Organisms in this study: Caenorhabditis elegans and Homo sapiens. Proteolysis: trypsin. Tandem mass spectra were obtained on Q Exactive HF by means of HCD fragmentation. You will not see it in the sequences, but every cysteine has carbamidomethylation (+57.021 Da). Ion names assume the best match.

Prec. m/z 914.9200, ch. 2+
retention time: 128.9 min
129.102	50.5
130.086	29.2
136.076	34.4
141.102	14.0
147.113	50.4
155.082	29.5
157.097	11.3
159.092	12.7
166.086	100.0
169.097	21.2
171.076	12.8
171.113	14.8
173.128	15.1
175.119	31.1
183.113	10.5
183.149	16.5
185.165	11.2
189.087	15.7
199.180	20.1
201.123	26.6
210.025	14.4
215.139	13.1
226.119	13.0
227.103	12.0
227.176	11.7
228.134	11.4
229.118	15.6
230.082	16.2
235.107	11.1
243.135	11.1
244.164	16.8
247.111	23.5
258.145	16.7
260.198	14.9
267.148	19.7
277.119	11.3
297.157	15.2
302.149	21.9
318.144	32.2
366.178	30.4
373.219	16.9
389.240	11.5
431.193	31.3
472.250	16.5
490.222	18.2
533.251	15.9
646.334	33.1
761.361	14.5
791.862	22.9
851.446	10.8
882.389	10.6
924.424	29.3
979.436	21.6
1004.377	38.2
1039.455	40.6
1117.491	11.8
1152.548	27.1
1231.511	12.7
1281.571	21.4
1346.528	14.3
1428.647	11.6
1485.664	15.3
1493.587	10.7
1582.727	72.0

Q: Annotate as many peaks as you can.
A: y1 +R 175.119; y3 +PT 373.219; y4 +C 533.251; y5 +I 646.334; y6 +D 761.361; y7 +Y 924.424; y8 +D 1039.455; y10 +EI 1281.571; y11 +F 1428.647; y12 +G 1485.664; y13 +P 1582.727; y13^2 791.862; b2 +VM(+15.99) 247.111; b2-CH4SO 183.113; int. PGF 302.149; int. PGFE 431.193; imm Y 136.076

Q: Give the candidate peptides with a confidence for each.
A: VM(+15.99)PGFEIDYDICPTR
Chance of being right: 99%